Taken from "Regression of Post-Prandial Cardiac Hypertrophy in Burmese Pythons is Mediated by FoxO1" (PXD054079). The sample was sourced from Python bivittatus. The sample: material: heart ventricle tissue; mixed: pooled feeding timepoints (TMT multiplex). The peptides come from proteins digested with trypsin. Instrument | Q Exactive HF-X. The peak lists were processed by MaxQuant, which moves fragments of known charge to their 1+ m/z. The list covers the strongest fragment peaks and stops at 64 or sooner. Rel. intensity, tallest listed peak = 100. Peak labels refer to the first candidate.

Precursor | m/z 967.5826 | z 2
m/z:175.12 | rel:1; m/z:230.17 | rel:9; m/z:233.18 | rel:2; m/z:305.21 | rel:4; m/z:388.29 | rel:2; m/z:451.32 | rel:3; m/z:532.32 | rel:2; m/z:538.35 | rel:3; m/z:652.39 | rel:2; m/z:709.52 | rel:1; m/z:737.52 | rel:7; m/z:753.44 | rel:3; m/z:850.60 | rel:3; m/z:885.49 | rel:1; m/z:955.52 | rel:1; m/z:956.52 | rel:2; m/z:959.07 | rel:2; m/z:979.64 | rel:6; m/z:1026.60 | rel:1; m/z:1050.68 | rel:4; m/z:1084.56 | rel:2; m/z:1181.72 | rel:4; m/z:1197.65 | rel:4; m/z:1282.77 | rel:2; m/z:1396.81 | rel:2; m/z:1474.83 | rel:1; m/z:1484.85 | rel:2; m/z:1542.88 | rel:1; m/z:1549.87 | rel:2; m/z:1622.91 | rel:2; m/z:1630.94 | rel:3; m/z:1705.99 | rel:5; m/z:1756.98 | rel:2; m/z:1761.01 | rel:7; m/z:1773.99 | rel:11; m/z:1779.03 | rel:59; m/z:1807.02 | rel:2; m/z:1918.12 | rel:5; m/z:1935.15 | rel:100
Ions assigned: y1+ +K[+304.2071] at 451.32, y2+ +S at 538.35, y3+ +N at 652.39, y4+ +T at 753.44, y6+ +AM at 955.52, y7+ +E at 1084.56, y8+ +L at 1197.65, b1+ +[+304.2071]-K[+304.2071] at 737.52, b2+ +L at 850.60, b3+ +E at 979.64, b4+ +A at 1050.68, b5+ +M at 1181.72, b6+ +T at 1282.77, b7+ +N at 1396.81, a1+ at 709.52, parent-NH3++ at 959.07, whole tag at 305.21
Best match: [+304.2071]-K[+304.2071]LEAMTNSK[+304.2071], high
Mods: a TMTpro tag on the N-terminus, a TMTpro tag on K1 and a TMTpro tag on K9; Molecular formula: C66[13C]21H151N15[15N]6O24S; Mass error: +0.9 ppm; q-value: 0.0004; Protein: Vinculin (VCL, A0A9F2N7E9); Residues: 373-381; Species: Python bivittatus; Observed mass: 1933.151 Da; Order not shown by the fragments: none